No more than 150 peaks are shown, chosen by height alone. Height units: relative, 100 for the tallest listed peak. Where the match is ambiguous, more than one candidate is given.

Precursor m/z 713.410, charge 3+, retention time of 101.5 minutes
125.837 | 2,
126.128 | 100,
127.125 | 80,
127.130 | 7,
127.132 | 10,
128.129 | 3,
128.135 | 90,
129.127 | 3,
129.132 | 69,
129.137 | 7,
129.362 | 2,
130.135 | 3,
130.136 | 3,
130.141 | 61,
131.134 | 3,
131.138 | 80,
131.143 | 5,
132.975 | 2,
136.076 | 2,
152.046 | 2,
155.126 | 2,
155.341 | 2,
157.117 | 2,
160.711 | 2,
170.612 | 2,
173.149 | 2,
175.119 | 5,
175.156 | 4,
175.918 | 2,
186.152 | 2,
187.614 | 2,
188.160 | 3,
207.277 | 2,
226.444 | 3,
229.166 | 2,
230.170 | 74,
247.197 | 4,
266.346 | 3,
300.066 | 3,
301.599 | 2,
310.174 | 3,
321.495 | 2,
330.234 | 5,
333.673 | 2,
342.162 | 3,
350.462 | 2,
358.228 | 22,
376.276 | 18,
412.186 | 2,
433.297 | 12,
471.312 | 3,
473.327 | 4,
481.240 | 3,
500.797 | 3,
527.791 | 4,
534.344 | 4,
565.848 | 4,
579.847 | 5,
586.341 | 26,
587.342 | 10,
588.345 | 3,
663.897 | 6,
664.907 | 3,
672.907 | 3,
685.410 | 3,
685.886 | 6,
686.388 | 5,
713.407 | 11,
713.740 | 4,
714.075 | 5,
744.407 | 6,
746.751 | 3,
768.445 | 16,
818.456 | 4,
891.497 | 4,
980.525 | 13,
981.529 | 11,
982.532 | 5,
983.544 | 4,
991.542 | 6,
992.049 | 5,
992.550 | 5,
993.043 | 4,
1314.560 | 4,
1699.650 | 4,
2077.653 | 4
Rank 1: [+229.1629]-QLDASGK[+229.1629]PDSFTGK[+229.1629] (high)
Formula: C86[13C]12H159N20[15N]3O29; Calculated monoisotopic mass: 2137.1988 Da; Explained intensity: 84%; Cleavages seen: 9 of 13; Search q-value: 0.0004; Protein's organism: Arabidopsis thaliana; Order not fixed by the main ion series: A4-S5, G6-K7, P8-D9, S10-F11
Peak labels:
  376.276 y1
  433.297 y2
  534.344 y3
  768.445 y5
  980.525 y7
  358.228 b1
  471.312 b2
  586.341 b3
  744.407 b5
  579.847 b7^2
  685.886 b9^2
  330.234 a1
  713.407 precursor^3
  230.170 tag ion
  126.128 reporter
  127.125 reporter
  127.130 reporter
  127.132 reporter
  128.129 reporter
  128.135 reporter
  129.127 reporter
  129.132 reporter
  129.137 reporter
  130.135 reporter
  130.136 reporter
  130.141 reporter
  131.134 reporter
  131.138 reporter
  131.143 reporter
  587.342 b3 isotope
  588.345 b3 2nd isotope
  686.388 b9^2 isotope
  713.740 precursor^3 isotope
  714.075 precursor^3 2nd isotope
  981.529 y7 isotope
  982.532 y7 2nd isotope

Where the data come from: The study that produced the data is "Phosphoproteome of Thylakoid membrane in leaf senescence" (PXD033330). Organism(s): Arabidopsis thaliana. The sample: material: leaf thylakoid membrane; extract: phosphopeptides (Fe3+-NTA IMAC enrichment); fraction: 03. Cleaved with trypsin. Instrument for these spectra: Q Exactive.